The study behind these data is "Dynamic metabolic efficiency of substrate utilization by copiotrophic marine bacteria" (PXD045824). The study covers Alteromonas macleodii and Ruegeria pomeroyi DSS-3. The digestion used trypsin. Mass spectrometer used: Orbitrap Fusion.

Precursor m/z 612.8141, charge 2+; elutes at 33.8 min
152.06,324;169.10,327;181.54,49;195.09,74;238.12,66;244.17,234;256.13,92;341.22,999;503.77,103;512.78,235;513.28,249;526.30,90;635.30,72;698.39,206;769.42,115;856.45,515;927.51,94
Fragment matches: y3+ 341.22; y9+ 856.45; internal-AP 169.10; y11++ 13C 513.28; y11++ 512.78; y2+ 244.17; y7+ 698.39; y8+ 769.42; y11-H2O++ 503.77; y10+ 927.51; internal-PAS 256.13; y5+ 526.30; internal-PAS-H2O 238.12
Possible sequences:
* EAPASATAGQPPK	confident, 99%
Modifications: none; Molecular formula: C52H85N15O19; Matched intensity: 86%; Cleavages seen: 8 of 12; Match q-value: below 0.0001; From protein: DsrE/DsrF-like family protein (SPO1614, Q5LT00); Residues: 70-82; Order not fixed by the main ion series: E1-A2, T7-A8, G9-Q10, P12-K13